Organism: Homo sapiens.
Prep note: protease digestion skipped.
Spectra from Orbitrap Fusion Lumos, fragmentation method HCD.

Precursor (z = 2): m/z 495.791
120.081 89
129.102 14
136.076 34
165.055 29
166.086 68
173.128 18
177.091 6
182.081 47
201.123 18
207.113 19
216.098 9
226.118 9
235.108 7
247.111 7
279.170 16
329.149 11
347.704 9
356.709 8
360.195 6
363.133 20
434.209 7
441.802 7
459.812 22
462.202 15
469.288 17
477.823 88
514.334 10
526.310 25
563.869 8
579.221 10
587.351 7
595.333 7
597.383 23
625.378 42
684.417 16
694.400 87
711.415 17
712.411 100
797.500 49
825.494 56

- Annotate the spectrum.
  120.081 F immonium; 166.086 y1; 173.128 internal-SL-CO; 201.123 internal-SL; 279.170 y2; 347.704 b7-H2O^2; 356.709 b7^2; 469.288 b4; 526.310 b5; 597.383 a6; 625.378 b6; 684.417 a7; 694.400 b7-H2O; 712.411 b7; 797.500 a8; 825.494 b8

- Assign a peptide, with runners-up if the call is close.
  RQALGVSLF
Probability: 0.99

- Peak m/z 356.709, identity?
  The peak at m/z 356.709 belongs to b7^2, i.e. the first 7 residues (RQALGVS), charge 2+.